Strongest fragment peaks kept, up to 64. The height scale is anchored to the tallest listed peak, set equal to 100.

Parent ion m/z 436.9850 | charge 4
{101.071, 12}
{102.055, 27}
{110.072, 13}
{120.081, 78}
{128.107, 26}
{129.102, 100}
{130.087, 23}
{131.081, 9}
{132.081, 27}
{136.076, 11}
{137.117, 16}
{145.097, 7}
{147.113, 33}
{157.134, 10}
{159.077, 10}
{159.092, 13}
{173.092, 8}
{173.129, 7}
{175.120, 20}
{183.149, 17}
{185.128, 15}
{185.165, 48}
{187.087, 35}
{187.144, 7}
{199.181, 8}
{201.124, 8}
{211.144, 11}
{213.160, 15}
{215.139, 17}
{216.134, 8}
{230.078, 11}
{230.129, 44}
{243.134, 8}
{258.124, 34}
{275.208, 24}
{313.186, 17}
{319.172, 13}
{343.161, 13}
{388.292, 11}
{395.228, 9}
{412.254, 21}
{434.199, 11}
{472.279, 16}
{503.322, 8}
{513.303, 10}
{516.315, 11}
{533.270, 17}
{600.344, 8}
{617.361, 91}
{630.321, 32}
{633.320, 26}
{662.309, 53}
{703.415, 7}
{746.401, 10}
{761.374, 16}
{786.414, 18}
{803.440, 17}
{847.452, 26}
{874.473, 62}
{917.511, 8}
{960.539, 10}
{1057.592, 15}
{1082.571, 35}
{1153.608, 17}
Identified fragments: 185.128: y1; 313.186: y2; 412.254: y3; 513.303: y4; 395.228: b3; 101.071: Q immonium; 102.055: E immonium
Likeliest peptide: R[Label:13C(6)15N(4)]IDK[Label:13C(6)15N(2)]GEEVGETTVQR[Label:13C(6)15N(4)] - weak, 55%; or something else - weak, 45%

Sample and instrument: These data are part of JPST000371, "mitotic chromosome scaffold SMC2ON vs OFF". The biological source of the sample is Gallus gallus. The sample: material: mitotic chromosome scaffold; silac mix: SMC2 on versus SMC2 off. Peptides were produced with trypsin as the protease. The spectra were recorded on LTQ Orbitrap Velos.